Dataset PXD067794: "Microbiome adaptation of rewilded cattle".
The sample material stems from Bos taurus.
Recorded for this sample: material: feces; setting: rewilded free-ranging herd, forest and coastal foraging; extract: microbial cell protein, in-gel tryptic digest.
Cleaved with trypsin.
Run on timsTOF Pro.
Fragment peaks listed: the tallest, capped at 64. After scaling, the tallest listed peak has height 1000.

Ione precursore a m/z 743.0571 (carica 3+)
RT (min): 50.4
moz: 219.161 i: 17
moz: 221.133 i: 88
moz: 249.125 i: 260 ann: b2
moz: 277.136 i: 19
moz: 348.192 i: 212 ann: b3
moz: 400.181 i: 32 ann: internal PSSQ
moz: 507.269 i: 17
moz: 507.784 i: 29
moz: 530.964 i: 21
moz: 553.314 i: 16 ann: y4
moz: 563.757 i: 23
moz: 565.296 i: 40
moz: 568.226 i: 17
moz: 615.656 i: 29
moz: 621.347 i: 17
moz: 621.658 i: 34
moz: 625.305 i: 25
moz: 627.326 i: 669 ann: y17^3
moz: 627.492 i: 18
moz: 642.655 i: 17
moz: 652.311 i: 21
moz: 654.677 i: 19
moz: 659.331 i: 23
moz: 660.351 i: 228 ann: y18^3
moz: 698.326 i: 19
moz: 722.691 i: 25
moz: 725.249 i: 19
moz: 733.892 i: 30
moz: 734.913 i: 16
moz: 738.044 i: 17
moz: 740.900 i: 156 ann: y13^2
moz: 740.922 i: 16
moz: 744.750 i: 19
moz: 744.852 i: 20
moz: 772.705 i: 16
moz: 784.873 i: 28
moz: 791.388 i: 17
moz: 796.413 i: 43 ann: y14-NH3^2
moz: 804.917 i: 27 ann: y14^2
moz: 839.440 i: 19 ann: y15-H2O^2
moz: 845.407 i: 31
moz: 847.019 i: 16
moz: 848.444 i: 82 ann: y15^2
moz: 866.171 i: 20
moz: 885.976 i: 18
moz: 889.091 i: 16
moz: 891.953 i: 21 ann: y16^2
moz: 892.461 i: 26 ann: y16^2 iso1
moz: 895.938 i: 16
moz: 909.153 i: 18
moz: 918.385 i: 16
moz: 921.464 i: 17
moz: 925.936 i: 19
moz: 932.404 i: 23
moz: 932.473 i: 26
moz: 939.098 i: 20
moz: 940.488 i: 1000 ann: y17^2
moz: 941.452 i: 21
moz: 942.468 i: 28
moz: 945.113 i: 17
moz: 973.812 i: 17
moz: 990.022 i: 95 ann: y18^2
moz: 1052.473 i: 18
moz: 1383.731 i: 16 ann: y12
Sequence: TFVPSSQPGQFTLGNIKSYR (strong, 90%)
Molecular formula: C101H155N27O30 | Bonds covered: 8 of 19 | Protein: Lipocalin 2 (LCN2, E1B6Z6) | Location: 119-138 | Neutral mass: 2226.149 Da | Residues the ladder does not order: T1-F2, G9-I16, K17-R20